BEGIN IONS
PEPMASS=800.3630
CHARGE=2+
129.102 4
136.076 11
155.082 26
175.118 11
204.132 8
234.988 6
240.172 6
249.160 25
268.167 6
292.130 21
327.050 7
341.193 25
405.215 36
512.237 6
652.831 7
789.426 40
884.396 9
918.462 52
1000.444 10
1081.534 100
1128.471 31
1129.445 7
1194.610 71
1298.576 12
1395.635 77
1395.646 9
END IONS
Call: GFPGIEDQDNWHGK [90%]
Modifications: none | Formula: C71H98N20O23 | Calculated monoisotopic mass: 1598.7114 Da | Error: +0.0 ppm | Species: Trichoplusia ni | Measured neutral mass: 1598.711 Da
Ion assignments: 204.13 = y2 +GK, 341.19 = y3 +H, 884.40 = y7, 1128.47 = y9 +ED, 1298.58 = y11 +GI, 1395.64 = y12 +P, 129.10 = y1-H2O, 268.17 = int. PGI, 512.24 = int. PGIED

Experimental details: The study's record names Spodoptera frugiperda and Trichoplusia ni. Recorded for this sample: strain: High Five; material: cells; extract: tryptic peptides, high pH reversed-phase prefractionated; method: MaxQuant Andromeda peak list, HCD FTMS. The digestion used trypsin. The software merged each recognised isotope cluster into one peak at charge 1.